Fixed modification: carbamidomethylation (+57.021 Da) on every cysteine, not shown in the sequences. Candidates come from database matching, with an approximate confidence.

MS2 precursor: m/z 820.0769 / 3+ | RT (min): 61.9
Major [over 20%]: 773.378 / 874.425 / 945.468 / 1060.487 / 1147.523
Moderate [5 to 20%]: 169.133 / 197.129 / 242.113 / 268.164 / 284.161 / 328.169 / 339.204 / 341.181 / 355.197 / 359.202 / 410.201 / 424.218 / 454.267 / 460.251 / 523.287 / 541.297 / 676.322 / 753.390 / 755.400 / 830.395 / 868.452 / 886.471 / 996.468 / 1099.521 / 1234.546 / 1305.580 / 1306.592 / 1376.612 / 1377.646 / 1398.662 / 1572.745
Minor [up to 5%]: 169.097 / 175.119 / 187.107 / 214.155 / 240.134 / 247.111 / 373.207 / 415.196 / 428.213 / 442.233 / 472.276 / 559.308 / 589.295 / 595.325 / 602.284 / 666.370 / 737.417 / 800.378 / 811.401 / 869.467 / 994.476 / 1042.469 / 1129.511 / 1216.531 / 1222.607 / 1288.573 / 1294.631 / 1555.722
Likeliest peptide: VSATLSPVMPVAASSN(deam)ATPSETPSR
Conf.: high
Theoretical neutral mass: 2457.2057 Da | Intensity explained: 80% | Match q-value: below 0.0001 | Protein: BTB domain-containing protein (SMACR_07310, A0A8S8ZHR1) | Organism: Sordaria macrospora | Observed mass: 2457.209 Da | Order taken from the database: V1-S2, A3-L5, P7-M9, P10-V11, P23-S24
Ion assignments: {"y7": 773.378, "y8": 874.425, "y10": 1060.487, "y9": 945.468, "y11": 1147.523, "y4": 460.251, "y16": 1572.745, "internal PV": 197.129, "internal PVA": 268.164, "y3": 359.202, "y12": 1234.546, "b9": 886.471, "internal PV-CO": 169.133, "internal PVM": 328.169, "y13 isotope": 1306.592, "internal SPV": 284.161, "b4-H2O": 341.181, "y13": 1305.580, "internal PVAA": 339.204, "b9-H2O": 868.452, "b5-H2O": 454.267, "y14": 1376.612, "y6": 676.322, "b6-H2O": 541.297, "b3-H2O": 240.134, "internal PVMPVA": 595.325, "y16-NH3": 1555.722, "y12-H2O": 1216.531, "internal SATL": 373.207, "y1": 175.119, "b2": 187.107, "y4-H2O": 442.233, "b6": 559.308, "y13-NH3": 1288.573, "y11-H2O": 1129.511, "b5": 472.276, "y10-H2O": 1042.469, "y5": 589.295, "b8-H2O": 737.417, "b2-H2O": 169.097}

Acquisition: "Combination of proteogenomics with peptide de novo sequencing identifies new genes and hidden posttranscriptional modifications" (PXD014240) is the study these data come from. The analysed material came from Sordaria macrospora. The sample: strain: R19027 (wild type); genotype: wild type; genome: PRJNA391581; material: mycelium; time: 7 days; medium: BMM liquid medium; method: trypsin digestion, pH 8. The peptides result from digestion with trypsin.